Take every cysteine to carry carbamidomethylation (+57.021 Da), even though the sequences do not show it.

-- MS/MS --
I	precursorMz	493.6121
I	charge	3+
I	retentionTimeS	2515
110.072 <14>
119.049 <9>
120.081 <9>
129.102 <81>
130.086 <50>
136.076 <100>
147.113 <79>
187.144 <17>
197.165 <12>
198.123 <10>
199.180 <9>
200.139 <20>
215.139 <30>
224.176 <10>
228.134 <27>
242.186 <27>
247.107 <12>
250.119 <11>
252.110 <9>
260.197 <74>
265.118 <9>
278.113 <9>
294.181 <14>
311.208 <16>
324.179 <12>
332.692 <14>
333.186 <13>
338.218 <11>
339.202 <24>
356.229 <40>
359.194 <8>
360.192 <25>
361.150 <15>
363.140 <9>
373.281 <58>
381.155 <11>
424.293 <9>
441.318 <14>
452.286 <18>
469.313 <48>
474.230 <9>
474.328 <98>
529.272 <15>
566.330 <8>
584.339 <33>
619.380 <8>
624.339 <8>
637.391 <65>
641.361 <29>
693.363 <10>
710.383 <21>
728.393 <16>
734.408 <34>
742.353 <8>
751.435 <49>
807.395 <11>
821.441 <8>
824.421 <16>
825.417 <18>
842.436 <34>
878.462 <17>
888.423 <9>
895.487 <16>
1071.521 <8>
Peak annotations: imm. Y 136.076 | y4 474.328 | y1-18 129.102 | y1 147.113 | y2 260.197 | y5 637.391 | y3 373.281 | y1-17 130.086 | y6 751.435 | b4 469.313 | b3 356.229 | y6-17 734.408 | b8 842.436 | b5 584.339 | internal TL 215.139 | b6 641.361 | b2 242.186 | internal LN 228.134 | b3-17 339.202 | b7-18 710.383 | internal LN-28 200.139 | b8-17 825.417 | b4-17 452.286 | y8-17 878.462 | y3^2 187.144 | y8 895.487 | b7 728.393 | b8-18 824.421 | a4 441.318 | internal YT-18 247.107 | internal NY-28 250.119 | b3-18 338.218 | b2-18 224.176 | internal NY 278.113 | internal YT 265.118 | y7-17 821.441 | y5-18 619.380 | b5-18 566.330 | b6-17 624.339
Putative peptide: KLNLDGSNYTLLK
Probability correct: 0.99
Calculated monoisotopic mass: 1477.8140 Da | Bonds covered: 11 of 12 | Protein match: Prolow-density lipoprotein receptor-related protein 1 (LRP1, Q07954) | Protein's organism: Homo sapiens

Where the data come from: Sample origin: Homo sapiens. The digestion used trypsin. Ion dissociation was performed by HCD.